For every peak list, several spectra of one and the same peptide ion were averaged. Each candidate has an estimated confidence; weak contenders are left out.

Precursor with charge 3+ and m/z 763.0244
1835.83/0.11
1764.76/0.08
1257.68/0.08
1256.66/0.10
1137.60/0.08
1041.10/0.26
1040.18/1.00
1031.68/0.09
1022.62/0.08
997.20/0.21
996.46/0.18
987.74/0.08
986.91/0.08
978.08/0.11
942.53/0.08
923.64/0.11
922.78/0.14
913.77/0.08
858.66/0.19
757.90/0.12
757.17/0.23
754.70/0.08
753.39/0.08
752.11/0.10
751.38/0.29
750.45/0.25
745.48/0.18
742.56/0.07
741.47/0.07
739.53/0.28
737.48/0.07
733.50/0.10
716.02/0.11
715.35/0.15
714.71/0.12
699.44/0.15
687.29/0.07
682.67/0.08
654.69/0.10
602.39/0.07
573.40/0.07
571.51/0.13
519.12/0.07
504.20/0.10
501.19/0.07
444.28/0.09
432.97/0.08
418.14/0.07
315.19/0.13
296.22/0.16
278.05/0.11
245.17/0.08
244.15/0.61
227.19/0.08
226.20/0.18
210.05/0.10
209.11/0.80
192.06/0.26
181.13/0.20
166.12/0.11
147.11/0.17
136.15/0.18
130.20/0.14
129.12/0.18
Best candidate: AHSFETDGQRTDQLQEEAPK (99%)
Elemental formula: C95H147N29O37 | Calculated mass: 2286.0513 Da | Residues whose order the peaks leave open: F4-E5, T6-D7, G8-D12, L14-Q15
Ions assigned:
m/z 129.12: y(1)-H2O
m/z 147.11: y(1)
m/z 181.13: a(2)
m/z 209.11: b(2)
m/z 226.20: y(2)-H2O
m/z 244.15: y(2)
m/z 296.22: b(3)
m/z 315.19: y(3)
m/z 444.28: y(4)
m/z 573.40: y(5)
m/z 714.71: b(19)^3+
m/z 737.48: b(13)^2+
m/z 739.53: y(19)^3+
m/z 741.47: y(13)-H2O^2+
m/z 750.45: y(13)^2+
m/z 757.17: p-H2O^3+
m/z 858.66: y(15)^2+
m/z 922.78: b(16)^2+ or y(16)^2+
m/z 942.53: y(8)
m/z 978.08: b(17)-H2O^2+
m/z 986.91: b(17)^2+
m/z 996.46: y(17)^2+
m/z 1022.62: b(18)^2+
m/z 1040.18: y(18)^2+

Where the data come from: This one is from Zea mays. MS2 fragmentation method: HCD. Fragments were measured at unit resolution, so match them within 0.5 m/z.